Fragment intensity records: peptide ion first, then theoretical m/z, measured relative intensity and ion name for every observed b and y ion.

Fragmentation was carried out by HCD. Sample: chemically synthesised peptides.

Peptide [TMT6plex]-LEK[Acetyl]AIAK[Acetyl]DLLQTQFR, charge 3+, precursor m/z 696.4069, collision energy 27
<175.119, 0.180> "y1"
<321.705, 0.240> "b3++"
<322.187, 0.320> "y2"
<340.180, 0.040> "y5++"
<357.223, 0.310> "b4++"
<396.722, 0.040> "y6++"
<413.765, 0.190> "b5++"
<449.284, 0.110> "b6++"
<450.246, 0.260> "y3"
<453.264, 0.030> "y7++"
<534.337, 0.440> "b7++"
<551.294, 0.780> "y4"
<591.850, 0.660> "b8++"
<595.830, 0.100> "y9++"
<631.349, 0.060> "y10++"
<642.402, 0.220> "b3"
<648.392, 0.210> "b9++"
<679.352, 1.000> "y5"
<687.891, 0.040> "y11++"
<704.934, 0.040> "b10++"
<713.440, 0.910> "b4"
<792.436, 0.800> "y6"
<819.487, 0.070> "b12++"
<826.524, 0.940> "b5"
<897.561, 0.750> "b6"
<905.520, 0.250> "y7"
<1020.547, 0.540> "y8"
<1067.666, 0.070> "b7"
<1182.693, 0.200> "b8"
<1190.653, 0.220> "y9"
<1261.690, 0.160> "y10"
<1295.777, 0.060> "b9"
<1408.861, 0.040> "b10"

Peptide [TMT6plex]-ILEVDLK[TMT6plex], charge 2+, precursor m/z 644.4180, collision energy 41
<343.254, 0.760> "b1"
<376.276, 0.460> "y1"
<456.338, 0.360> "b2"
<489.360, 1.000> "y2"
<585.381, 0.690> "b3"
<604.387, 0.310> "y3"
<684.449, 0.180> "b4"
<703.455, 0.220> "y4"
<799.476, 0.650> "b5"
<832.498, 0.190> "y5"
<912.560, 0.080> "b6"
<945.582, 0.300> "y6"

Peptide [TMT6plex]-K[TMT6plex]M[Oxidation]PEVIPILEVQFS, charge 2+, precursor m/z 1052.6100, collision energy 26
<106.050, 0.010> "y1"
<253.118, 0.020> "y2"
<381.177, 0.090> "y3"
<480.245, 0.040> "y4"
<609.288, 0.020> "y5"
<635.386, 0.070> "b7++"
<691.928, 0.280> "b8++"
<722.372, 0.030> "y6"
<734.464, 0.070> "b2"
<748.470, 0.310> "b9++"
<812.991, 1.000> "b10++"
<862.525, 0.700> "b11++"
<926.555, 0.930> "b12++"
<932.509, 0.150> "y8"
<960.559, 0.020> "b4"
<1000.089, 0.270> "b13++"
<1045.593, 0.030> "y9"
<1059.627, 0.080> "b5"
<1172.711, 0.380> "b6"
<1382.848, 0.050> "b8"
<1495.932, 0.030> "b9"
<1624.975, 0.030> "b10"
<1724.043, 0.030> "b11"

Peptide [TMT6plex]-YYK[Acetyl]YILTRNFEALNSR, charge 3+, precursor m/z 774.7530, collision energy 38
<175.119, 0.780> "y1"
<262.151, 0.260> "y2"
<363.705, 0.430> "b3++"
<376.194, 0.140> "y3"
<393.234, 0.500> "b1"
<445.237, 0.130> "b4++"
<489.278, 0.140> "y4"
<501.779, 0.040> "b5++"
<553.789, 0.060> "y9++"
<556.297, 0.270> "b2"
<560.315, 0.790> "y5"
<604.313, 0.120> "y10++"
<608.844, 0.050> "b7++"
<660.855, 0.110> "y11++"
<686.895, 0.210> "b8++"
<689.358, 0.250> "y6"
<717.397, 0.110> "y12++"
<726.402, 0.920> "b3"
<743.916, 0.230> "b9++"
<798.928, 0.210> "y13++"
<817.451, 0.180> "b10++"
<836.426, 0.290> "y7"
<881.972, 0.880> "b11++"
<883.981, 0.230> "y14++"
<889.466, 1.000> "b4"
<917.490, 0.630> "b12++"
<950.469, 0.510> "y8"
<965.513, 0.410> "y15++"
<974.033, 0.270> "b13++"
<1002.550, 0.500> "b5"
<1031.054, 0.220> "b14++"
<1074.570, 0.290> "b15++"
<1115.634, 0.170> "b6"

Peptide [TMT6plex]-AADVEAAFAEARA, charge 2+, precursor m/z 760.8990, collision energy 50
<246.156, 0.480> "y2"
<301.207, 0.460> "b1"
<317.193, 0.340> "y3"
<368.193, 0.020> "y7++"
<372.244, 0.150> "b2"
<446.236, 0.060> "y4"
<487.271, 1.000> "b3"
<517.273, 0.020> "y5"
<586.340, 0.340> "b4"
<664.341, 0.030> "y6"
<715.382, 0.520> "b5"
<716.375, 0.100> "b12++"
<735.378, 0.060> "y7"
<786.419, 0.250> "b6"
<806.416, 0.030> "y8"
<857.457, 0.100> "b7"
<1034.526, 0.020> "y10"

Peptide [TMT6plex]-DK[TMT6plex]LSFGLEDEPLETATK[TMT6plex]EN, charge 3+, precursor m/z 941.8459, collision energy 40
<133.061, 0.010> "y1"
<345.197, 0.320> "b1"
<351.731, 0.130> "b2++"
<408.273, 0.150> "b3++"
<451.789, 0.350> "b4++"
<525.323, 0.230> "b5++"
<553.834, 0.790> "b6++"
<610.376, 0.260> "b7++"
<619.361, 0.190> "y3"
<674.897, 0.260> "b8++"
<702.455, 0.120> "b2"
<720.409, 0.240> "y4"
<732.411, 1.000> "b9++"
<791.446, 0.190> "y5"
<796.932, 0.270> "b10++"
<815.539, 0.080> "b3"
<845.459, 0.080> "b11++"
<892.494, 0.210> "y6"
<902.001, 0.030> "b12++"
<902.571, 0.060> "b4"
<966.522, 0.020> "b13++"
<1049.640, 0.050> "b5"
<1106.661, 0.090> "b6"
<1134.620, 0.050> "y8"
<1219.745, 0.040> "b7"
<1231.673, 0.120> "y9"
<1348.788, 0.030> "b8"
<1360.716, 0.010> "y10"
<1463.815, 0.110> "b9"
<1475.743, 0.010> "y11"
<1592.857, 0.030> "b10"

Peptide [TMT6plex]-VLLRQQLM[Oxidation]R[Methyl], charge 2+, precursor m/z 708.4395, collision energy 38
<189.135, 1.000> "y1"
<329.239, 0.320> "b1"
<356.258, 0.060> "b4++"
<442.323, 0.250> "b2"
<484.316, 0.060> "b6++"
<540.858, 0.140> "b7++"
<555.407, 0.140> "b3"
<614.376, 0.050> "b8++"
<711.508, 0.080> "b4"
<839.566, 0.040> "b5"
<967.625, 0.060> "b6"
<1080.709, 0.090> "b7"

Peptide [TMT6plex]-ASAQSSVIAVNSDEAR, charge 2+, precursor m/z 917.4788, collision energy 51
<175.119, 1.000> "y1"
<246.156, 0.690> "y2"
<301.207, 0.800> "b1"
<375.199, 0.450> "y3"
<388.239, 0.820> "b2"
<459.276, 0.580> "b3"
<490.226, 0.040> "y4"
<577.258, 0.040> "y5"
<587.335, 0.510> "b4"
<674.367, 0.350> "b5"
<691.301, 0.030> "y6"
<761.399, 0.480> "b6"
<790.369, 0.020> "y7"
<860.468, 0.150> "b7"
<973.552, 0.040> "b8"